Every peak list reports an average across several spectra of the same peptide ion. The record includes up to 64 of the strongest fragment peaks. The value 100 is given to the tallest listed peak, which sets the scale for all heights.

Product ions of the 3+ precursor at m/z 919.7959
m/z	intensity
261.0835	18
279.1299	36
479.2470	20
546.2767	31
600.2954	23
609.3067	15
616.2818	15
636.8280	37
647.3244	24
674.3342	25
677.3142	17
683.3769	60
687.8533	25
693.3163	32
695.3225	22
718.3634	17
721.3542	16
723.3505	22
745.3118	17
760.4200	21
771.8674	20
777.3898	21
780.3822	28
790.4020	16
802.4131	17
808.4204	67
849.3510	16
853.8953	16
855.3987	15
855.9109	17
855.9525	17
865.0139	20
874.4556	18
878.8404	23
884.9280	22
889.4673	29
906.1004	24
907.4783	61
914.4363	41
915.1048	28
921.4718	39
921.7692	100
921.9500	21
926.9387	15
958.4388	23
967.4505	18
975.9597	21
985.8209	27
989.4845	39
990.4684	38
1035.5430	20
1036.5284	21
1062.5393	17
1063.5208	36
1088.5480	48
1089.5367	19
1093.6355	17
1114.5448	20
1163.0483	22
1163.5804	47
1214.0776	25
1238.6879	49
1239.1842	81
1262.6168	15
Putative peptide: AFLFSELVQYNQTQVDNITELER
Probability correct: 99%
Explained intensity: 31%
Cleavages seen: 13 of 22
Matched peaks: y4 = 546.2767; y5 +T = 647.3244; y6 +I = 760.4200; y7 +N = 874.4556; y8 +D = 989.4845; y9 +V = 1088.5480; y12++ +QTQ = 723.3505; y13++ +N = 780.3822; b4 = 479.2470; b6 +SE = 695.3225; b7 +L = 808.4204; b8 +V = 907.4783; b9 +Q = 1035.5430; y10-NH3++ = 600.2954; y13-NH3++ = 771.8674; b6-H2O = 677.3142; b7-H2O = 790.4020; b8-H2O = 889.4673; y9 isotope = 1089.5367

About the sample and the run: Sample: Zea mays. How were the ions fragmented? By CID.